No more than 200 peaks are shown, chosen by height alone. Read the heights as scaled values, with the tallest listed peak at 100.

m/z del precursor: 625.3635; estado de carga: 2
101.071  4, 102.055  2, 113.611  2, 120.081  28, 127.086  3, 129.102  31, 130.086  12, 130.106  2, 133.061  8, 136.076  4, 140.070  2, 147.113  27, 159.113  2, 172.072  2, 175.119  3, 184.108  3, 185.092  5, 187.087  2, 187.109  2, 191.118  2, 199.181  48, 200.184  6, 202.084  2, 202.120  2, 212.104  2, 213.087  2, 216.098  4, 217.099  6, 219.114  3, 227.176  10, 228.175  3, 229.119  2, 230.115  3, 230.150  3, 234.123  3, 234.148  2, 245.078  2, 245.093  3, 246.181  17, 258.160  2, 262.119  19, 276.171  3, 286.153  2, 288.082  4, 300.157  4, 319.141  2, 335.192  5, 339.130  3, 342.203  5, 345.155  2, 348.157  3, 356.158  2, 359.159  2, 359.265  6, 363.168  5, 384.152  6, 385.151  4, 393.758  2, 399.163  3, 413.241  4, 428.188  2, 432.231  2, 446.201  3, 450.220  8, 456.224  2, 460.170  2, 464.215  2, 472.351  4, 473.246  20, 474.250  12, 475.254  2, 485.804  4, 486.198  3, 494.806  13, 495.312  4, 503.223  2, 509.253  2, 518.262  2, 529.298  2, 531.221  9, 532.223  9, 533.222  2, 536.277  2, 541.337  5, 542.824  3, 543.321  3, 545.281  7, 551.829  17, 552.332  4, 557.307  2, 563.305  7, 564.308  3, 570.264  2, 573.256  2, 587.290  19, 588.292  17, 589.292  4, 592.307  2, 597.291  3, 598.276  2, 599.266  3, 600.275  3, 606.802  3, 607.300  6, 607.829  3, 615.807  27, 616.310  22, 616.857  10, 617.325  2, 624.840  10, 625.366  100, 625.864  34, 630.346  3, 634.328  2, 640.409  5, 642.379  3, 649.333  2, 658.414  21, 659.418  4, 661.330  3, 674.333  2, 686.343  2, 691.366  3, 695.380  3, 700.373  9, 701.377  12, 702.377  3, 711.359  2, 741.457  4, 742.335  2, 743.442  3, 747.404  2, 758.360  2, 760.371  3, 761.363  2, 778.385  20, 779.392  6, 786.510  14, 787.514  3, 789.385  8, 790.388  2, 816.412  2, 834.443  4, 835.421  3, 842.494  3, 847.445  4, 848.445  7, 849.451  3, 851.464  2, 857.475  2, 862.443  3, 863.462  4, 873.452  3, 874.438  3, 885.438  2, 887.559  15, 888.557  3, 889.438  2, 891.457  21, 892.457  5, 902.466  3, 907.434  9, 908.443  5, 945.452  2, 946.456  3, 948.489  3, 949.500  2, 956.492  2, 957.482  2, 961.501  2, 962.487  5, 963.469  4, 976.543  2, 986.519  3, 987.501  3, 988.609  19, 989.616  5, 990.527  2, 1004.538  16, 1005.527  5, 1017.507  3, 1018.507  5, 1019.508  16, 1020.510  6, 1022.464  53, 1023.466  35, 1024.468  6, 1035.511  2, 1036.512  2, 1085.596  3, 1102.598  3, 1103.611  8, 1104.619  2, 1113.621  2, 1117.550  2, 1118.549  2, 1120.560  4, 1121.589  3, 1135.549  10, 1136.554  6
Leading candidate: FNTTKGEILVK [very high, 99%]
Elemental formula: C57H96N14O17; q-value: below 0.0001; Protein match: Peptidyl-prolyl cis-trans isomerase (Celly_0136, F0RG11); Location: 9-19; Observed mass: 1248.712 Da; Residues the ladder does not order: none
What each peak is: 102.055 imm(E), 120.081 imm(F), 129.102 y1-H2O, 130.086 y1-NH3, 130.106 y1-H2O M+1, 147.113 y1, 234.123 a2, 245.093 b2-NH3, 246.181 y2, 262.119 b2, 300.157 int GEI, 345.155 b3-H2O, 359.265 y3, 363.168 b3, 393.758 y7(2+), 413.241 int GEIL, 446.201 b4-H2O, 464.215 b4, 472.351 y4, 485.804 y9-H2O(2+), 494.806 y9(2+), 495.312 y9(2+) M+1, 542.824 y10-H2O(2+), 543.321 y10-NH3(2+), 551.829 y10(2+), 552.332 y10(2+) M+1, 592.307 b5, 625.366 precursor(2+), 625.864 precursor(2+) M+1, 640.409 y6-H2O, 649.333 b6, 658.414 y6, 659.418 y6 M+1, 760.371 b7-H2O, 786.510 y7, 787.514 y7 M+1, 863.462 a8, 873.452 b8-H2O, 874.438 b8-NH3, 887.559 y8, 888.557 y8 M+1, 891.457 b8, 892.457 b8 M+1, 976.543 a9, 988.609 y9, 989.616 y9 M+1, 1004.538 b9, 1085.596 b10-H2O, 1103.611 b10, 1104.619 b10 M+1
Probably mixed in: QTGNFINPSNR (2+), giving 175.119 y1, 230.115 b2, 473.246 y4, 587.290 y5, 661.330 b6, 700.373 y6, 847.445 y7, 1018.507 y9

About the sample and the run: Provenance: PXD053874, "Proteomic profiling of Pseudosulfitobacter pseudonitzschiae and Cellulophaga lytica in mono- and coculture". The study covers Cellulophaga lytica and Pseudosulfitobacter pseudonitzschiae. Sample conditions: material: cells from agar colonies; medium: RMAR agar (1.2% agar). Cleavage enzyme: trypsin. Instrument used: Orbitrap Exploris 480. Fragmentation used: HCD.